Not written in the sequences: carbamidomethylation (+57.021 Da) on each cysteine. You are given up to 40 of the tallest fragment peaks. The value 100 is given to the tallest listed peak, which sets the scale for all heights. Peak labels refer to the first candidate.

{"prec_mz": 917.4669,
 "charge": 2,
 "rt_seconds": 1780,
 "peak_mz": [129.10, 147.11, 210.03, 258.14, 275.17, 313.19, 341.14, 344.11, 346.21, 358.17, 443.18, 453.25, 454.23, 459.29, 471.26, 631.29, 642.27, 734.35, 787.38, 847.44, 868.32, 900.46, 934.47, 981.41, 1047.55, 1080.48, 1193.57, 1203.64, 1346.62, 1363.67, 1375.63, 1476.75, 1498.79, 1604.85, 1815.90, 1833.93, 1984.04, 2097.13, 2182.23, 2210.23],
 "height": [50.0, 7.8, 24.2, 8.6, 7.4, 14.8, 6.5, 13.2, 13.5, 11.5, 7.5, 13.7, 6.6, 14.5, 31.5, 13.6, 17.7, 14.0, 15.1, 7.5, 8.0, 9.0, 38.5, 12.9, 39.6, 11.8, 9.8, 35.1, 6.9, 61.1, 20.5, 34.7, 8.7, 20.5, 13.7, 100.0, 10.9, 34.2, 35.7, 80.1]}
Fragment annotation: y1 147.11, y2 275.17, y3 346.21, y4 459.29, y6 734.35, y7 847.44, y8 934.47, y9 1047.55, y11 1203.64, y12 1363.67, y13 1476.75, y14 1604.85, b3 358.17, b4 471.26, b5 631.29, b7 787.38, b8 900.46, b12 1375.63, y1-H2O 129.10, y2-NH3 258.14, b3-NH3 341.14, b4-H2O 453.25, b4-NH3 454.23, precursor 1833.93, int LAQ 313.19
Top hit: NDKLCGVLSLCDLAQK [99%]
Modifications: only the fixed ones
Elemental formula: C76H132N22O26S2
Error: +3.7 ppm
Source protein: CBS domain containing protein (ACA1_246090, L8GMN2)
Residues: 111-126
Stretches of unproven order: N1-D2, G6-V7, C11-D12

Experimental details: The sample was prepared from Acanthamoeba castellanii str. Neff. Sample details: strain: Neff; material: purified mature cyst walls. The enzyme used for digestion was trypsin.